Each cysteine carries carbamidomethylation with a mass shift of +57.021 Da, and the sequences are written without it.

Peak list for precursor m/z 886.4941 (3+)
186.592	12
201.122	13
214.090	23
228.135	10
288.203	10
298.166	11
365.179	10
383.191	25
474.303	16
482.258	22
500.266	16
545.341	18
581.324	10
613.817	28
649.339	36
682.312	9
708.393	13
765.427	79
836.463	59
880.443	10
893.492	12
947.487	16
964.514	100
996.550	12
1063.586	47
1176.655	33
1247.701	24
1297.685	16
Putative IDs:
- EVATVVQGNTNIALALVQAGYASVIR (probable)
Mods: none | Formula: C117H197N33O37 | Monoisotopic mass: 2656.4548 Da | Mass error: +2.1 ppm | Backbone bonds with an ion: 12 of 25 | Order not shown by the fragments: E1-V5, V6-A13, S23-V24, I25-R26
Peak labels:
288.203	y2
474.303	y4
545.341	y5
708.393	y6
765.427	y7
836.463	y8
964.514	y9
1063.586	y10
1176.655	y11
1247.701	y12
500.266	b5
1297.685	b13
947.487	y9-NH3
383.191	b4-H2O
482.258	b5-H2O
581.324	b6-H2O
880.443	b9-H2O
201.122	a2
228.135	VQ internal

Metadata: Species of origin: Aspergillus brasiliensis CBS 101740. Recorded for this sample: strain: CBS 101740; material: conidia; treatment: pulsed light; dose: 1.24 J/cm2. The proteins underwent trypsin digestion. Recorded on Q Exactive HF.